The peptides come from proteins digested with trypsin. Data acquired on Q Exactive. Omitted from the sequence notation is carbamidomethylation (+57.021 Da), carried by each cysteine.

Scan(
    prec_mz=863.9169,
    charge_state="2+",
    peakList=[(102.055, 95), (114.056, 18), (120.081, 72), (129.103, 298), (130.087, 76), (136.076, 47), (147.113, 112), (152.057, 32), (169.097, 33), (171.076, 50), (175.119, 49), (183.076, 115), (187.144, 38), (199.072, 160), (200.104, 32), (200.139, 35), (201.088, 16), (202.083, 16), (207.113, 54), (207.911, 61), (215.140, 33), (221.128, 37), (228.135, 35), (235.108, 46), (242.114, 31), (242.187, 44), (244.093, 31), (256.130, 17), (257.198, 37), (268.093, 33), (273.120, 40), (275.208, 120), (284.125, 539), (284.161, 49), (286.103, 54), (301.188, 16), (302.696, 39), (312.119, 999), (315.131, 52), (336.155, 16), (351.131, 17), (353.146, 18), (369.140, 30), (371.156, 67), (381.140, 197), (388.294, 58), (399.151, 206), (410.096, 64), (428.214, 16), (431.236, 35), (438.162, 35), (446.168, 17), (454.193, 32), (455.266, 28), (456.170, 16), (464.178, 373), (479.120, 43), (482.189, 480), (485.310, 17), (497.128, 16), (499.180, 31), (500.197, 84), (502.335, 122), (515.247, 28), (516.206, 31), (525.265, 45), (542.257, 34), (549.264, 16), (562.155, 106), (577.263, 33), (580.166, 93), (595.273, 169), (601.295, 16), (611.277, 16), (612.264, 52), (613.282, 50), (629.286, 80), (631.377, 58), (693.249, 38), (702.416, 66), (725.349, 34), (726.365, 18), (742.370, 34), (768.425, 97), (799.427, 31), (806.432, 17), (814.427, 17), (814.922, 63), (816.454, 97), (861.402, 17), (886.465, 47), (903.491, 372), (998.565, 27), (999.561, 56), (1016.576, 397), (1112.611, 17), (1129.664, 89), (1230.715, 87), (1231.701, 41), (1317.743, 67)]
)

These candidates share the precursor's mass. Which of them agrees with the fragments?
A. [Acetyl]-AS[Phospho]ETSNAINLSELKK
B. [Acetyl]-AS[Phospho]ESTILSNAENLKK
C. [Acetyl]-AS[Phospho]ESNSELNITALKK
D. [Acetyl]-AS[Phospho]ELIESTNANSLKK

[Acetyl]-AS[Phospho]ESTILSNAENLKK, candidate B.

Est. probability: 0.99
Fragment annotation: imm E = 102.055, b1 = 114.056, y1-H2O = 129.103, y1-NH3 = 130.087, y1 = 147.113, b2-H3PO4 = 183.076, internal TI-CO = 187.144, internal NL-CO = 200.139, internal AE = 201.088, internal SN = 202.083, internal TI = 215.140, internal NL = 228.135, internal LK = 242.187, internal EN = 244.093, y2-H2O = 257.198, internal SNA = 273.120, y2 = 275.208, b3-H3PO4 = 312.119, internal NAE = 315.131, y3 = 388.294, b4-H3PO4 = 399.151, b3 = 410.096, internal AENL = 428.214, b4-H2O = 479.120, y4-NH3 = 485.310, b4 = 497.128, b5-H3PO4 = 500.197, y4 = 502.335, b5-H2O = 580.166, b6-H3PO4 = 613.282, y5 = 631.377, b6-H2O = 693.249, y6 = 702.416, b7-H3PO4 = 726.365, y7-NH3 = 799.427, p-H3PO4++ = 814.922, y7 = 816.454, y8-NH3 = 886.465, y8 = 903.491, y9-H2O = 998.565, y9 = 1016.576, y10 = 1129.664, y11 = 1230.715, y12 = 1317.743